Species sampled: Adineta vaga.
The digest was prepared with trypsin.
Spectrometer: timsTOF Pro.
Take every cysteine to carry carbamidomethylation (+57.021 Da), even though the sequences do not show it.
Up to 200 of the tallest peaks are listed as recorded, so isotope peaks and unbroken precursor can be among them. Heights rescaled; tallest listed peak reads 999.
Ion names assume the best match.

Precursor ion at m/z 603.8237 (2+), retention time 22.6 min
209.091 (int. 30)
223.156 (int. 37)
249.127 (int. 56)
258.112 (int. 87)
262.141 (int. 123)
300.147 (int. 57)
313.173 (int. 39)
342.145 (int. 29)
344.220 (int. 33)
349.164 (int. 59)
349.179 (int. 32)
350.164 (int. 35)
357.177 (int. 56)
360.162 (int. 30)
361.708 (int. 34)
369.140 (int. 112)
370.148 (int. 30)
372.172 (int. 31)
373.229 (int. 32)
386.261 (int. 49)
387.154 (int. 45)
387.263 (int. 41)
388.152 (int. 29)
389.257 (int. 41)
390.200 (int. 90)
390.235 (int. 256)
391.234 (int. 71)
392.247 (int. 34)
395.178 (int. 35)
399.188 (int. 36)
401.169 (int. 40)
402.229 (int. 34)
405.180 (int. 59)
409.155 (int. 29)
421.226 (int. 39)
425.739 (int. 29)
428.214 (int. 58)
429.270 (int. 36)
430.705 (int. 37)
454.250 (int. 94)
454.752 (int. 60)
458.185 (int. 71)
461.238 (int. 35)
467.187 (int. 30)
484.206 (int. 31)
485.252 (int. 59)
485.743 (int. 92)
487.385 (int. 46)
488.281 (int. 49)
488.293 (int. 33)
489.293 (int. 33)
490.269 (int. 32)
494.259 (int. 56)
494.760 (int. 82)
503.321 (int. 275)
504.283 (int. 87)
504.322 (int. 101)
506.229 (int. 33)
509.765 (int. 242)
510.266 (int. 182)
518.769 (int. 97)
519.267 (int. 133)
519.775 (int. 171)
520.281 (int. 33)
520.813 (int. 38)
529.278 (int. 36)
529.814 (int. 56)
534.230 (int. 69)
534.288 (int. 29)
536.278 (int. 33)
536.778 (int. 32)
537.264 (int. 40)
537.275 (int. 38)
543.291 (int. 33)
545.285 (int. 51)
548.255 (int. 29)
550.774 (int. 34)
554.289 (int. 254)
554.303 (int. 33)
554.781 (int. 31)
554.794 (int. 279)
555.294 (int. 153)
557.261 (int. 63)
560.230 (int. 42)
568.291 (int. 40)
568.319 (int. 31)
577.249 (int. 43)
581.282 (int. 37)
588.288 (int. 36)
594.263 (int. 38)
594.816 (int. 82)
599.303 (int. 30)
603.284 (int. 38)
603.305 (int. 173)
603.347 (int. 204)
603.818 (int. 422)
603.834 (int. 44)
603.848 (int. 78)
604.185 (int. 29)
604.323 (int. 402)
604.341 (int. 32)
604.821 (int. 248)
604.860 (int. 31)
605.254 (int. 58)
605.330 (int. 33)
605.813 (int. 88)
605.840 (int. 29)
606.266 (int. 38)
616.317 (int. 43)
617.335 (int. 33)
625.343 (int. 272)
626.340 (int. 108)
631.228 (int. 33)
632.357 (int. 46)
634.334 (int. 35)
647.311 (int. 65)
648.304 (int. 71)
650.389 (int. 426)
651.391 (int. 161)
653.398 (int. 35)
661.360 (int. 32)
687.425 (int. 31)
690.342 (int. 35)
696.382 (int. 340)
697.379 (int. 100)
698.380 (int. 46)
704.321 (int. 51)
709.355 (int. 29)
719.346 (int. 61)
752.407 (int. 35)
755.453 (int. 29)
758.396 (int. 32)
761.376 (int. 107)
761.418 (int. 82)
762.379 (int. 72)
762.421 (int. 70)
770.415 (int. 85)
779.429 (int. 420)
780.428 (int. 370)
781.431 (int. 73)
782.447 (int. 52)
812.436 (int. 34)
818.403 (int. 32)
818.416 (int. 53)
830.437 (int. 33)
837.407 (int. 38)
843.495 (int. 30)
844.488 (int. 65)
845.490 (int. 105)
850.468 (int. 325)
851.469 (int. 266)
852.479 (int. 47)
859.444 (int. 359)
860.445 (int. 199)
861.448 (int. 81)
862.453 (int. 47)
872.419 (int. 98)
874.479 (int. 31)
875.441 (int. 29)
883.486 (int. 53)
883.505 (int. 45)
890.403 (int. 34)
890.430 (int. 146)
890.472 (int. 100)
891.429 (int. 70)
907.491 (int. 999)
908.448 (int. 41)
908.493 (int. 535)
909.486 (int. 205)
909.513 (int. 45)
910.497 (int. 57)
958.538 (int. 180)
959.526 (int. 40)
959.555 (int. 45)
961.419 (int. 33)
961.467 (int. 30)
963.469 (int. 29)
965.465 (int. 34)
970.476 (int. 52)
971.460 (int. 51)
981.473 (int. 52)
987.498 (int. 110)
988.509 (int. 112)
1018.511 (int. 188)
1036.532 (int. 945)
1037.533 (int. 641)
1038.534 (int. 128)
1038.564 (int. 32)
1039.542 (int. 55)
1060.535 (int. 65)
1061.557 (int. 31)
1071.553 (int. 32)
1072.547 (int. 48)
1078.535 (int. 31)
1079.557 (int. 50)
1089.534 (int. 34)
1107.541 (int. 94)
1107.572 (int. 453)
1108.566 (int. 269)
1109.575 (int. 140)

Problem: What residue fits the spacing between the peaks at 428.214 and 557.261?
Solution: Measured gap 129.047 versus residue mass 129.043: a match to glutamate (E).

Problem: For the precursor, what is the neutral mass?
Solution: Applying (m/z − 1.00728) × 2 yields 1205.633 Da.

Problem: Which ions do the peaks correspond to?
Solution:
* 262.141 = y2
* 390.235 = y3
* 503.321 = y4
* 650.389 = y5
* 779.429 = y6
* 850.468 = y7
* 425.739 = y7++
* 907.491 = y8
* 454.250 = y8++
* 1036.532 = y9
* 518.769 = y9++
* 1107.572 = y10
* 554.289 = y10++
* 357.177 = b4
* 428.214 = b5
* 557.261 = b6
* 704.321 = b7
* 1060.535 = b10
* 761.418 = y6-H2O
* 890.472 = y8-NH3
* 1018.511 = y9-H2O
* 509.765 = y9-H2O++
* 545.285 = y10-H2O++
* 594.816 = parent-H2O++
* 603.818 = parent++
* 387.154 = int(EGAE)
* 389.257 = int(FIK)
* 390.200 = int(EFI)
* 405.180 = int(GAEF)
* 461.238 = int(AEFI)
* 504.283 = int(FIKD)
* 454.752 = y8++ M+1
* 504.322 = y4 M+1
* 510.266 = y9-H2O++ M+1
* 554.794 = y10++ M+1
* 555.294 = y10++ M+2
* 651.391 = y5 M+1
* 762.421 = y6-H2O M+1
* 780.428 = y6 M+1
* 781.431 = y6 M+2
* 851.469 = y7 M+1
* 852.479 = y7 M+2
* 908.493 = y8 M+1
* 1037.533 = y9 M+1
* 1038.534 = y9 M+2
* 1039.542 = y9 M+3
* 1108.566 = y10 M+1
* 1109.575 = y10 M+2

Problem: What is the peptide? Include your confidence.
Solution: VAEGAEFIKDK (99%)

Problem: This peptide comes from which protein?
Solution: Lea1-C (D4NWE1), residues 53 to 63 (other genes whose proteins hold it: 5).

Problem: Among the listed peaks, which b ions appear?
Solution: b4, b5, b6, b7 and b10.

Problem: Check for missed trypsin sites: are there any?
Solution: 1, located after K9.

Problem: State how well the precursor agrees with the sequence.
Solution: Error +3.0 ppm vs. calculated m/z 603.8219.